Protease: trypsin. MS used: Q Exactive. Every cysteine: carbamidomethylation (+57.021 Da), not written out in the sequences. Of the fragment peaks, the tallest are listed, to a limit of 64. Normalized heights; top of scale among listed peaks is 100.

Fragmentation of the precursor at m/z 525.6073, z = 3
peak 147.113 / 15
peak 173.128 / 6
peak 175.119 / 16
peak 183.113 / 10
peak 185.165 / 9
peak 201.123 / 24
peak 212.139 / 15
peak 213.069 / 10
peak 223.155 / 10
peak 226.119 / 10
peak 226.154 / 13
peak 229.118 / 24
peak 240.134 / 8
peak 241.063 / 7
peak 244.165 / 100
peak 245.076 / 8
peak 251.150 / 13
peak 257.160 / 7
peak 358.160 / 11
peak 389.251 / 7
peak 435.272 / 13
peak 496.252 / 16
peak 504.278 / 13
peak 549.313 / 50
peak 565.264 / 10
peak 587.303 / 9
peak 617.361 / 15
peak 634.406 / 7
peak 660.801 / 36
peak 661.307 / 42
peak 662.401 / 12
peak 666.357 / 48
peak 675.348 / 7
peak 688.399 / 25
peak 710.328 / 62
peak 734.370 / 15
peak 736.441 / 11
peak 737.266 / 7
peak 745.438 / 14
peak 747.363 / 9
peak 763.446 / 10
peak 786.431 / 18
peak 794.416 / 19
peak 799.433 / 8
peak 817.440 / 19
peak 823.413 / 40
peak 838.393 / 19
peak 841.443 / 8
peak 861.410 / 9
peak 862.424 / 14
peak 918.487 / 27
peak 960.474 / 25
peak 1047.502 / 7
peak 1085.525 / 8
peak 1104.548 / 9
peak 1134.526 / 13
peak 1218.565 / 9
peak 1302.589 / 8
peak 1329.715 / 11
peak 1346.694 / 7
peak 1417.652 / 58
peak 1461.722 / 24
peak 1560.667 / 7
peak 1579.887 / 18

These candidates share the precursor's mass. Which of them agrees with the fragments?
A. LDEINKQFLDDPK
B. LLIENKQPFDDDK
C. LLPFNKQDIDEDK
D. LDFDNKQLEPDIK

A fits best.

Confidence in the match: confident, 99%
Annotation: y1 147.113; a2 201.123; y2-H2O 226.154; b2 229.118; y2 244.165; b3 358.160; y5 587.303; y6 734.370; b7 841.443; y7 862.424; y11 1346.694; y12 1461.722